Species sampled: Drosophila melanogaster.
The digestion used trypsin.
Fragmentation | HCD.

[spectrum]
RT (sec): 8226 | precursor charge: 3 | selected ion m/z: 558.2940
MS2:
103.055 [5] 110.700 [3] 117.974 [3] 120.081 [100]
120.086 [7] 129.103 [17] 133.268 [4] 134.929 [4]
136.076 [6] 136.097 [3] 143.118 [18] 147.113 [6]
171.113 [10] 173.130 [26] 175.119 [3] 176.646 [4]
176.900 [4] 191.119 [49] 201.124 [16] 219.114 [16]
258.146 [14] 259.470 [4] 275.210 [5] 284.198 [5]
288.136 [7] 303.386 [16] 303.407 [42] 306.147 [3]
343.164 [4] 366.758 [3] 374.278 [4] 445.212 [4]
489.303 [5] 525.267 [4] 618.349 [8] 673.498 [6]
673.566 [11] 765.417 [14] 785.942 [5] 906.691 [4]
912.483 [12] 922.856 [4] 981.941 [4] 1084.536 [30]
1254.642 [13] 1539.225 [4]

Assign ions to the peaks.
[(147.11, "y1 +K"), (275.21, "y2 +K"), (374.28, "y3 +V"), (489.30, "y4 +D"), (618.35, "y5 +E"), (765.42, "y6 +F"), (912.48, "y7 +F"), (1084.54, "y9 +GD"), (1254.64, "y11 +GL"), (219.11, "b2 +AF"), (306.15, "b3 +S"), (129.10, "y1-H2O"), (288.14, "b3-H2O"), (191.12, "a2"), (143.12, "int. LG-CO"), (171.11, "int. LG"), (173.13, "int. SL-CO"), (201.12, "int. SL"), (258.15, "int. SLG"), (284.20, "int. LGL"), (343.16, "int. GLGD"), (120.08, "imm(F)")]

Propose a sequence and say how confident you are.
  AFSLGLGDFFEDVKK (0.99)

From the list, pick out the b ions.
b2 and b3.

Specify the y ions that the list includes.
y1, y2, y3, y4, y5, y6, y7, y9 and y11.

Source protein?
Pyruvate carboxylase (Pcb, Q0E9E2), residues 897 to 911 (other genes whose proteins hold it: 1).

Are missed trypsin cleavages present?
1, namely after K14.